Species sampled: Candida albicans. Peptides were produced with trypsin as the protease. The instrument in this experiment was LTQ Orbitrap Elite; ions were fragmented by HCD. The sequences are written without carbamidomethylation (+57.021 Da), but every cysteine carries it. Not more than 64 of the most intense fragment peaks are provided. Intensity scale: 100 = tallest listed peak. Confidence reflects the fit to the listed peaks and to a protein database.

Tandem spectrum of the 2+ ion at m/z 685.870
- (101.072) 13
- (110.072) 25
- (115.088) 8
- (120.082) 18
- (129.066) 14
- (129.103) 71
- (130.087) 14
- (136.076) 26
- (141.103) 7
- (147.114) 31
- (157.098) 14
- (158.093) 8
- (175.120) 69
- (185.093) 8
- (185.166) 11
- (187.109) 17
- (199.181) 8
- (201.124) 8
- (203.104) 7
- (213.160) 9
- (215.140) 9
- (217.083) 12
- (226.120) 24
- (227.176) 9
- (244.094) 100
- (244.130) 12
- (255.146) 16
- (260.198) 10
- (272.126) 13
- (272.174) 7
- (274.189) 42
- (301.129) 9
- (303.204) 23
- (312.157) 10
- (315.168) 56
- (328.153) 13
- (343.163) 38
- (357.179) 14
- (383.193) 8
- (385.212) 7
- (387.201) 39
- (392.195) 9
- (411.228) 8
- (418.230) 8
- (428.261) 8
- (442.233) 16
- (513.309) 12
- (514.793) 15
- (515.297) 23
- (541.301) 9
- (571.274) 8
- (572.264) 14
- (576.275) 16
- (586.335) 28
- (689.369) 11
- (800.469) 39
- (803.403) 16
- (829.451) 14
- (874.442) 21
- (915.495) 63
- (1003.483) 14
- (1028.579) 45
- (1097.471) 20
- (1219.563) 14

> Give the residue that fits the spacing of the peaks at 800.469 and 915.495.
Spacing 115.026 -> aspartate (D), residue mass 115.027.

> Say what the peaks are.
244.09 = b3; 175.12 = y1; 915.50 = y8; 315.17 = a4; 1028.58 = y9; 387.20 = y3; 800.47 = y7; 343.16 = b4; 586.34 = y5; 515.30 = y4; 514.79 = y9^2; 129.07 = b2; 272.13 = internal-GDV; 101.07 = a2; 541.30 = b11^2; 158.09 = y1-17; 571.27 = b6; 385.21 = internal-GDVL

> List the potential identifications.
AGDVLDLTAKPDR
Match confidence: almost certain